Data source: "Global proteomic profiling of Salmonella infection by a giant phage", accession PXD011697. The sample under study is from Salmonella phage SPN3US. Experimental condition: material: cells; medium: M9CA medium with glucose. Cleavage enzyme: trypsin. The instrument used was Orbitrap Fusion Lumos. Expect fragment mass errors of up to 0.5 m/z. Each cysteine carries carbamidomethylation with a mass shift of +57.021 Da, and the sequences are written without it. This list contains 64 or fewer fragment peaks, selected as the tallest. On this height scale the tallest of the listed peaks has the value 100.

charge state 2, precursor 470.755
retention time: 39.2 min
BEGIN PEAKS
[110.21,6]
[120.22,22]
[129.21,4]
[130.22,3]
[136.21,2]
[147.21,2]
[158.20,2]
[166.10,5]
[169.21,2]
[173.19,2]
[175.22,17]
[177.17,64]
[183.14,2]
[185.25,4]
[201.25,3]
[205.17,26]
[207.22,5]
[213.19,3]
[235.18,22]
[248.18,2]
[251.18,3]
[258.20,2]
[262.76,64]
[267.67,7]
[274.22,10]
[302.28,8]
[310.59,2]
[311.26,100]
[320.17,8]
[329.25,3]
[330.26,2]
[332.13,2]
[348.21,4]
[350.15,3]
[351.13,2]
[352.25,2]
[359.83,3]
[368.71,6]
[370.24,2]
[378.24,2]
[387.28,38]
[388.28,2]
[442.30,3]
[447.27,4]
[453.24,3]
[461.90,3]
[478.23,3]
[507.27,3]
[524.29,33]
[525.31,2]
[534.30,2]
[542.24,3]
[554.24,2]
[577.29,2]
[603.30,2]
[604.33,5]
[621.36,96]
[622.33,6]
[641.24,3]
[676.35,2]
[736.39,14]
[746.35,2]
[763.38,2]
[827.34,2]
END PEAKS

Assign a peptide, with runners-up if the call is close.
GFDPHLVR
Match confidence: 99%

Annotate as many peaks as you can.
110.21 is immonium H, 120.22 is immonium F, 175.22 is y1, 177.17 is a2, 205.17 is b2, 262.76 is y4^2, 274.22 is y2, 302.28 is b3-H2O, 311.26 is y5^2, 320.17 is b3, 368.71 is y6^2, 370.24 is y3-NH3, 387.28 is y3, 388.28 is y3 M+1, 442.30 is y7^2, 524.29 is y4, 525.31 is y4 M+1, 554.24 is b5, 604.33 is y5-NH3, 621.36 is y5, 622.33 is y5 M+1, 736.39 is y6

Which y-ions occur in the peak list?
y1, y2, y3, y4, y5, y6 and y7.